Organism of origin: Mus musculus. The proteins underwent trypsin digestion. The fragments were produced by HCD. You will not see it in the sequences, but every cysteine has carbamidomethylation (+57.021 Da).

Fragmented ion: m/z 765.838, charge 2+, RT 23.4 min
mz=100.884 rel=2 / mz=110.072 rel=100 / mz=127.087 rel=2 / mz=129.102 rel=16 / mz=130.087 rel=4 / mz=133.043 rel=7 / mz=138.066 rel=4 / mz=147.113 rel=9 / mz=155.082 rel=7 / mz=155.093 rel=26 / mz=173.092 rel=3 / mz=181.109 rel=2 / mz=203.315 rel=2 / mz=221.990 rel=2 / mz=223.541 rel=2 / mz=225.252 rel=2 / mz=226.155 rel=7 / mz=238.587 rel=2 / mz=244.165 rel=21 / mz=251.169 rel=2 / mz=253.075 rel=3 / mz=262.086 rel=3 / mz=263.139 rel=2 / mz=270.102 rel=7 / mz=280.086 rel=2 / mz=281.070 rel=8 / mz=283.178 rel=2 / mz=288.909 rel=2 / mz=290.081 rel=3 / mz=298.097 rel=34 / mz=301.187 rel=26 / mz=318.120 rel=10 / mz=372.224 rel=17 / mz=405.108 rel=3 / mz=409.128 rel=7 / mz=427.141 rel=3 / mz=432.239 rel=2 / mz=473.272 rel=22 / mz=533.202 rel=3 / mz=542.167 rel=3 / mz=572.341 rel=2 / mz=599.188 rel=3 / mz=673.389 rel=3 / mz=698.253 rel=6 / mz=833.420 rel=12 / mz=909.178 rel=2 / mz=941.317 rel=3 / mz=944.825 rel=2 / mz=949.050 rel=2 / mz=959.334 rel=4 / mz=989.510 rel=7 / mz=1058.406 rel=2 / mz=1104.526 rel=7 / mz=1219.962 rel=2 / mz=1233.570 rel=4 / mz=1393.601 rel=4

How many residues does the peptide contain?
The peptide has 14 residues.

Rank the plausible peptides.
HCEDGVCTVTAGPK (very strong)

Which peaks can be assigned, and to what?
Imm-H 110.072; int GP-CO 127.087; y1-H2O 129.102; y1-NH3 130.087; Imm-C(cam) 133.043; y1 147.113; int GP 155.082; int TA 173.092; y2-H2O 226.155; y2 244.165; int CT 262.086; a2 270.102; b2-H2O 280.086; y3-H2O 283.178; int CE 290.081; b2 298.097; y3 301.187; y4 372.224; int CED 405.108; b3-H2O 409.128; b3 427.141; y5 473.272; b4 542.167; y6 572.341; b5 599.188; y7 673.389; b6 698.253; y8 833.420; b8-H2O 941.317; b8 959.334; y10 989.510; b9 1058.406; y11 1104.526; y12 1233.570; y13 1393.601

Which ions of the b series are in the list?
b2, b3, b4, b5, b6, b8 and b9.

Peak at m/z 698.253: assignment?
That peak, m/z 698.253, is b6: the first 6 residues (HCEDGV), charge 1+.